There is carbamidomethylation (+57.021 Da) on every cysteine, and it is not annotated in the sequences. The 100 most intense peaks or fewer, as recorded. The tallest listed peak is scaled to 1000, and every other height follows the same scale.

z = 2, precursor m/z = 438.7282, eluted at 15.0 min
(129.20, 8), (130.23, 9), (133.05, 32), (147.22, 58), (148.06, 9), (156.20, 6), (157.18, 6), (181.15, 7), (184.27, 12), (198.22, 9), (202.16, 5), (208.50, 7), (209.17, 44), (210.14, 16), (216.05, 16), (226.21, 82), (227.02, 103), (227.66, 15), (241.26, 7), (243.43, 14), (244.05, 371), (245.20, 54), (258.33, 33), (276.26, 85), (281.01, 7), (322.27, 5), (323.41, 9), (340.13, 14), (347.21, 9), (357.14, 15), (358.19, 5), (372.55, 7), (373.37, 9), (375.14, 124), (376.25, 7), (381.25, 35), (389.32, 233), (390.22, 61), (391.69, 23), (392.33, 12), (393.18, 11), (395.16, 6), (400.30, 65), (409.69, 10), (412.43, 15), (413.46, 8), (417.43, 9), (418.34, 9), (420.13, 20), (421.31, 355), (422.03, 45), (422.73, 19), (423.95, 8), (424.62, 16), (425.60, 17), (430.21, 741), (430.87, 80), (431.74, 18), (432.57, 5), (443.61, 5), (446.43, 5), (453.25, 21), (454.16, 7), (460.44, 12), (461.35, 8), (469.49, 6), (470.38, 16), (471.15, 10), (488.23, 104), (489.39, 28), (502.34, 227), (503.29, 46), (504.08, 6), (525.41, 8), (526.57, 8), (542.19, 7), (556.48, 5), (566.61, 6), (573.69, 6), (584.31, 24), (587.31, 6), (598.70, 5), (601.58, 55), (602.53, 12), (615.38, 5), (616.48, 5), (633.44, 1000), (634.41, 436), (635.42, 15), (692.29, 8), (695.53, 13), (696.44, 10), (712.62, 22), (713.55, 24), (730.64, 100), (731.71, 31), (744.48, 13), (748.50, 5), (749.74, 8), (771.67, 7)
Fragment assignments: 147.22: y1; 276.26: y2; 389.32: y3; 502.34: y4; 633.44: y5; 381.25: y6^2+; 244.05: b2; 375.14: b3; 488.23: b4; 730.64: b6; 258.33: y2-H2O; 226.21: b2-H2O; 227.02: b2-NH3; 584.31: b5-NH3; 713.55: b6-NH3; 430.21: precursor-H2O^2+; 376.25: b3 iso1; 390.22: y3 iso1; 489.39: b4 iso1; 503.29: y4 iso1; 634.41: y5 iso1; 731.71: b6 iso1
Ranked matches:
1) DQMILEK - confident
Modified residues: none; Formula: C37H65N9O13S; Monoisotopic mass: 875.4423 Da; Cleavages seen: 6 of 6; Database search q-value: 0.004; Neutral mass: 875.442 Da

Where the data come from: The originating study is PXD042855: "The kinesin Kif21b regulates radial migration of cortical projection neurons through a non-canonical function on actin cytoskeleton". The sample was obtained from Mus musculus. The peptides come from proteins digested with trypsin. Setup: Orbitrap Exploris 480, CID. Low-resolution MS/MS; allow 0.5 m/z on fragment masses.